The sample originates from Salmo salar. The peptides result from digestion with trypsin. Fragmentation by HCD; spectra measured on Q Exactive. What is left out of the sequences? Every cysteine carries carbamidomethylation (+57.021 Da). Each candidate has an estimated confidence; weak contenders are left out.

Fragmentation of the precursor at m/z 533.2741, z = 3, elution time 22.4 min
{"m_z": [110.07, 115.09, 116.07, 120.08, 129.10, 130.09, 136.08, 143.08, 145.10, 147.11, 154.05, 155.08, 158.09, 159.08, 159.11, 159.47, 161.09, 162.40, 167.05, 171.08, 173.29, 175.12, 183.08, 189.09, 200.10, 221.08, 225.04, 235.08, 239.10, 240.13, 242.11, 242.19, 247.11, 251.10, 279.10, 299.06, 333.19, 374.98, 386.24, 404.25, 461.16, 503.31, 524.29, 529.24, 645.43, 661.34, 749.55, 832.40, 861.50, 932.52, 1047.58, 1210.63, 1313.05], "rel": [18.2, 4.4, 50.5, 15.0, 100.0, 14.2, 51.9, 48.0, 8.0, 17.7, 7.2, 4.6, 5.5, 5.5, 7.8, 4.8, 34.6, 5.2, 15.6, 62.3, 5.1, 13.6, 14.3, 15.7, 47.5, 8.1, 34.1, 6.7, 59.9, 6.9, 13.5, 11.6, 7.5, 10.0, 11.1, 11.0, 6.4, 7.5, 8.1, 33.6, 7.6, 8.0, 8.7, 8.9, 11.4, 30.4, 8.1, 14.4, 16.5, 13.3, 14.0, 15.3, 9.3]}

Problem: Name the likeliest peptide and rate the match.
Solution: STAQYDASEIKGSIK
Assignment confidence: 99%

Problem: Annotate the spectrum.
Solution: 129.10 y1-H2O | 171.08 b2-H2O | 136.08 imm(Y) | 161.09 a2 | 404.25 y4 | 661.34 y12-NH3 2+ | 147.11 y1 | 861.50 y8 | 189.09 b2 | 1210.63 y11 | 130.09 y1-NH3 | 1047.58 y10 | 242.11 b3-H2O | 242.19 y2-H2O | 645.43 y6 | 524.29 y10 2+ | 386.24 y4-H2O

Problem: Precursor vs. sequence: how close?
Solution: A theoretical m/z of 533.2738 puts the error at +0.6 ppm.

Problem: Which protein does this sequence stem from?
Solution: Annexin (LOC106561857, A0ABM3CDB3), residues 138 to 152 (not unique: other genes encoding it, 1).